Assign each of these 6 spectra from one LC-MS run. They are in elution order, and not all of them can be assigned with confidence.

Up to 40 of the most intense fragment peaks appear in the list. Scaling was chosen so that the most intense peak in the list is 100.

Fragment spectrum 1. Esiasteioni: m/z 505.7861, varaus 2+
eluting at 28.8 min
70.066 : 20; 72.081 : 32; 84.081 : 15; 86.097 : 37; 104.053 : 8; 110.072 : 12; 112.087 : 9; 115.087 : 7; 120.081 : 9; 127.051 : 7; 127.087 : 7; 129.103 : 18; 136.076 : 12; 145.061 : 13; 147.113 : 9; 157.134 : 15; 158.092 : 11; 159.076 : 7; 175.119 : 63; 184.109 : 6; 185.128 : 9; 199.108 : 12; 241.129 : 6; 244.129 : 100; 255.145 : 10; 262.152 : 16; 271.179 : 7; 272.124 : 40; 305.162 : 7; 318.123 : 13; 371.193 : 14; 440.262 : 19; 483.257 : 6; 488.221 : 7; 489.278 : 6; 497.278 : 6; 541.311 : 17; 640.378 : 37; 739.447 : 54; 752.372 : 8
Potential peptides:
* (cam)-DVVVTPAPR (confidence 60%)
* D(cam)VVVTPAPR (confidence 10%)
The doubt is over which residue is modified.
Ions assigned (first sequence):
175.119	y1+
440.262	y4+
541.311	y5+
640.378	y6+
739.447	y7+
272.124	b2+
371.193	b3+
158.092	y1-NH3+
255.145	y2-NH3+
262.152	y5-H2O++
145.061	a1+
244.129	a2+
199.108	int(TP)
70.066	P immonium
72.081	V immonium
112.087	R-NH3 immonium

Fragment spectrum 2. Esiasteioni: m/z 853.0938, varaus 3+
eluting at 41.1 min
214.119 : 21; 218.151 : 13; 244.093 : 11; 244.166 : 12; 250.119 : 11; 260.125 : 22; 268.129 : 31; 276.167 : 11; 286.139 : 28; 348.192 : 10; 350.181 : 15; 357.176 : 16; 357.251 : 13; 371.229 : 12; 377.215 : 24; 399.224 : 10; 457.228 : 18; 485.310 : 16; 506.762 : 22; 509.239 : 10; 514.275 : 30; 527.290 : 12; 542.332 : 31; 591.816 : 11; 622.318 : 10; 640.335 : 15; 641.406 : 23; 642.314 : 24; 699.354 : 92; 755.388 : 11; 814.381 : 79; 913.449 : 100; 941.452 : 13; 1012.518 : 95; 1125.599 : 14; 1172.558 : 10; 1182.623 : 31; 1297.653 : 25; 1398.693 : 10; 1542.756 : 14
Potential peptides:
* TGTPSTIQDLGSTN(deam)GIVVDGQHTTR isolated at M+1 (confidence 90%)
Mods: deamidation on N14
Intensity explained: 78%
Cleavages seen: 14 of 24
Protein's organism: Streptomyces peucetius
Ions assigned:
276.167	y2+
377.215	y3+
514.275	y4+
699.354	y6+
350.181	y6++
814.381	y7+
913.449	y8+
457.228	y8++
1012.518	y9+
506.762	y9++
1125.599	y10+
1182.623	y11+
591.816	y11++
1297.653	y12+
1398.693	y13+
1542.756	y15+
260.125	b3+
357.176	b4+
941.452	y18-NH3++
640.335	b7-H2O+
244.093	int(QD)
268.129	int(TPS-H2O)
286.139	int(TPS)
399.224	int(PSTI)
642.314	int(PSTIQD)

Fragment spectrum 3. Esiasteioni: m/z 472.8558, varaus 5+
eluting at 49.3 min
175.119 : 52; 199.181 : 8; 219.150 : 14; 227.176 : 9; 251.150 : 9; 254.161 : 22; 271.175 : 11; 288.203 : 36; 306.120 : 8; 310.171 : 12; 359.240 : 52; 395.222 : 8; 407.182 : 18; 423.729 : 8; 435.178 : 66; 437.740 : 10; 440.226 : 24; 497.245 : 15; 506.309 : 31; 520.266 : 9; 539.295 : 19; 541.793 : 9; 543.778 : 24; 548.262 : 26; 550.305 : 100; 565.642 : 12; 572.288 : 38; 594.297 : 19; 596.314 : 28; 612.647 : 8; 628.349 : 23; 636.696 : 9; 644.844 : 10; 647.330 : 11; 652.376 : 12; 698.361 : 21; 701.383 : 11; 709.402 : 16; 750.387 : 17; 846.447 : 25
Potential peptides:
* EWHLVARPN(deam)GVPRPQDFALR isolated at M+1 (confidence 90%)
Mods: deamidation on N9
Intensity explained: 72%
Cleavages seen: 8 of 19
Protein's organism: Streptomyces peucetius
Ions assigned:
175.119	y1+
288.203	y2+
359.240	y3+
506.309	y4+
846.447	y7+
423.729	y7++
550.305	y9++
628.349	y11++
565.642	y15+++
271.175	y2-NH3+
541.793	y9-NH3++
435.178	b3-H2O+
548.262	b4-H2O+
647.330	b5-H2O+
437.740	b7-H2O++
543.778	b9-H2O++
572.288	b10-H2O++
251.150	int(HL)
254.161	int(RP)
440.226	int(ARPN(deam))
497.245	int(RPQD)
594.297	int(PRPQD)

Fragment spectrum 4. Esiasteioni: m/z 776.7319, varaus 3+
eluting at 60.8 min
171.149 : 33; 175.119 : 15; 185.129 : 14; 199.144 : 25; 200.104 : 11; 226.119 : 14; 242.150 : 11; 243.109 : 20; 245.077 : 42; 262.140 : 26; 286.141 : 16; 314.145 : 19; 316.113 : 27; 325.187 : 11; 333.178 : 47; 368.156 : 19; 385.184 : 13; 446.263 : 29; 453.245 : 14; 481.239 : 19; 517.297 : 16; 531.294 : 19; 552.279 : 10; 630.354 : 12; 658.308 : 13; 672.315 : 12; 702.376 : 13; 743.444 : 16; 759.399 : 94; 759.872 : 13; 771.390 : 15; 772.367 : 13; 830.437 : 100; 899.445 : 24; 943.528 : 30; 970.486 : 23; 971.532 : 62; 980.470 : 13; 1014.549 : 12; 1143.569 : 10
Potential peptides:
* VVSDEGALGAAVDEAIAGNAAIADK isolated at M+1 (confidence 99%)
Mods: none
Intensity explained: 70%
Cleavages seen: 14 of 24
Protein's organism: Streptomyces peucetius
Ions assigned:
262.140	y2+
333.178	y3+
446.263	y4+
517.297	y5+
702.376	y7+
759.399	y8+
830.437	y9+
943.528	y10+
1014.549	y11+
199.144	b2+
658.308	b7+
771.390	b8+
899.445	b10+
970.486	b11+
171.149	a2+
185.129	int(AL)
200.104	int(GAA)
242.150	int(GAL)
243.109	int(AGN)
245.077	int(DE)
286.141	int(AVD)
314.145	int(AGNA)
316.113	int(DEA)

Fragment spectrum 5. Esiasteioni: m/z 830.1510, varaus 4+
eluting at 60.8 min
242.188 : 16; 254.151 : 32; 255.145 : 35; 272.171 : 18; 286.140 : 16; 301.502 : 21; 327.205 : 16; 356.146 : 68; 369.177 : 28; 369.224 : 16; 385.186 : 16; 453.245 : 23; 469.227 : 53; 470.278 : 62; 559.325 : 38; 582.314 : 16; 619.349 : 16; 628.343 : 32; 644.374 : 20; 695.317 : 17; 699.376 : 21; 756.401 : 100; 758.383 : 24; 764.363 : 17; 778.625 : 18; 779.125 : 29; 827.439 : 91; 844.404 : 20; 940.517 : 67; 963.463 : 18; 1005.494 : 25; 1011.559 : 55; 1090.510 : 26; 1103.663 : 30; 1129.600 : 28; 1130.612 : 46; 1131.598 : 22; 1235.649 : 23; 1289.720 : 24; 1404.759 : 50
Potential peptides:
* TSPEELIAAAHSSC(cam)FNM(ox)AFSHALAGAGTPPTR isolated at M+2 (confidence 85%)
Mods: carbamidomethylation on C14 and oxidation on M17
Intensity explained: 55%
Cleavages seen: 9 of 31
Ions assigned:
470.278	y4+
628.343	y6+
699.376	y7+
756.401	y8+
827.439	y9+
940.517	y10+
1011.559	y11+
1235.649	y13+
286.140	b3+
453.245	y4-NH3+
1130.612	y12-H2O+
1131.598	y12-NH3+
327.205	int(IAAA)
356.146	int(PEE)
469.227	int(PEEL)
582.314	int(PEELI)

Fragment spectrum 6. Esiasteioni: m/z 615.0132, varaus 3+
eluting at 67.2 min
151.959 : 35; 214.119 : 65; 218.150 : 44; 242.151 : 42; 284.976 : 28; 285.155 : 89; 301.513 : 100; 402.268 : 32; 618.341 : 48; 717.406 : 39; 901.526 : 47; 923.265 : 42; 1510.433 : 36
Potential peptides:
* VNAVSTQ(deam)IQALVTDALAK (confidence 45%)
* VNAVSTQIQ(deam)ALVTDALAK (confidence 35%)
* VNAVSTQIQALVTDALAK isolated at M+1 (confidence 5%)
The extra dalton could be deamidation or an isotope peak.
Ions assigned (first sequence):
218.150	y2+
402.268	y4+
618.341	y6+
717.406	y7+
901.526	y9+
214.119	b2+
285.155	b3+

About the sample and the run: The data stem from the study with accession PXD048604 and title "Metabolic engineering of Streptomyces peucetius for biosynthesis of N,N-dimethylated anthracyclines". The sample was taken from Streptomyces peucetius subsp. caesius. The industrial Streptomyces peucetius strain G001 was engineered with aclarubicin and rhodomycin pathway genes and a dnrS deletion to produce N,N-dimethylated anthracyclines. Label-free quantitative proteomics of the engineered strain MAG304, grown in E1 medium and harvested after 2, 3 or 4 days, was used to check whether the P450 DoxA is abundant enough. The proteins underwent trypsin digestion. Spectra from Q Exactive HF, fragmentation method HCD.